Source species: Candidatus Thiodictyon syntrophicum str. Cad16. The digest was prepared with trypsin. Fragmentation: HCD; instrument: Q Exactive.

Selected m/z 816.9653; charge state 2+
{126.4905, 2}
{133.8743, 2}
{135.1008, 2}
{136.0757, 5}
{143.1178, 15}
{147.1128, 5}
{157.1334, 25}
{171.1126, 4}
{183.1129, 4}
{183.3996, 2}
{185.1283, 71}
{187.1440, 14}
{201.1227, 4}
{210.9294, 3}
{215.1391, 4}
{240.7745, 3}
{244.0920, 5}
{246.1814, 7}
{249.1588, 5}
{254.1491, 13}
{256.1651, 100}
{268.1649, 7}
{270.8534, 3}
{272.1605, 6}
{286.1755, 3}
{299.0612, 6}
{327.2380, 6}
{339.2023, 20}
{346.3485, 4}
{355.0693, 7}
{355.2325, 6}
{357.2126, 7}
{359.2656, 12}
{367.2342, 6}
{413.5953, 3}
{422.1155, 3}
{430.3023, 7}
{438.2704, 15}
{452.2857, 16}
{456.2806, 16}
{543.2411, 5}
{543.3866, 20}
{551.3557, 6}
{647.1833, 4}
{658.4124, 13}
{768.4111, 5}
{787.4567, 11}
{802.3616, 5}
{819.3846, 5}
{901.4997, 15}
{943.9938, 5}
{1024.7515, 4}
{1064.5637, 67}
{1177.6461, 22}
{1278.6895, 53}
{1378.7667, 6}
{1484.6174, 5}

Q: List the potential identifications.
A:
#1 ALAVTIYNEDLALVK, 99%

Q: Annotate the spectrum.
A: Y immonium at 136.0757; internal AV-CO at 143.1178; y1 at 147.1128; a2 at 157.1334; internal AV at 171.1126; internal VT-H2O at 183.1129; b2 at 185.1283; internal TI-CO at 187.1440; internal VT at 201.1227; internal TI at 215.1391; internal NE at 244.0920; y2 at 246.1814; internal AVT-H2O at 254.1491; b3 at 256.1651; internal AVT at 272.1605; a4 at 327.2380; b4 at 355.2325; y3 at 359.2656; y4 at 430.3023; b5-H2O at 438.2704; b5 at 456.2806; y5 at 543.3866; b6-H2O at 551.3557; y6 at 658.4124; y7 at 787.4567; y8 at 901.4997; y9 at 1064.5637; y10 at 1177.6461; y11 at 1278.6895

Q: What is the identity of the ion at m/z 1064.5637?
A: It is y9 at m/z 1064.5637: the last 9 residues (YNEDLALVK), charge 1+.

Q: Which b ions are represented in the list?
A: b2, b3, b4 and b5.

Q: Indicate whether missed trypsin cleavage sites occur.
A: Missed cleavages: none.